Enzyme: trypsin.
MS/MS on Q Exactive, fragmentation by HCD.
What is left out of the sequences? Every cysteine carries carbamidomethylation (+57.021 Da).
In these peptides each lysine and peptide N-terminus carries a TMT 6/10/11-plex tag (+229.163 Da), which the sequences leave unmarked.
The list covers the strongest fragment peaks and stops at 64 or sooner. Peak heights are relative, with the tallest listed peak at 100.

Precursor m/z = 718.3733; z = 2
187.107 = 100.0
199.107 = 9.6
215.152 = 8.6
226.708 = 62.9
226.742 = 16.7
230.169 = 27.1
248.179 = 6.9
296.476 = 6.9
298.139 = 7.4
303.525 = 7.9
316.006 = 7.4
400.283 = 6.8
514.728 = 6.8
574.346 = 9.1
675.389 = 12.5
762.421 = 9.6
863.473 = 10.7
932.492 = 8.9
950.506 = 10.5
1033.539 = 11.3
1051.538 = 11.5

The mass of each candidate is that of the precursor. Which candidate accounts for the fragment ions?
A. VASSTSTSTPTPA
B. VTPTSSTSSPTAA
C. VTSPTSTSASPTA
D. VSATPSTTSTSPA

A = VASSTSTSTPTPA.

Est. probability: 99%
Assignments: 187.107 = y2+, 230.169 = intact tag, 675.389 = b5+, 1051.538 = b9+, 1033.539 = b9-H2O+, 863.473 = b7+, 950.506 = b8+, 199.107 = int. TP, 762.421 = b6+, 574.346 = b4+, 932.492 = b8-H2O+, 400.283 = b2+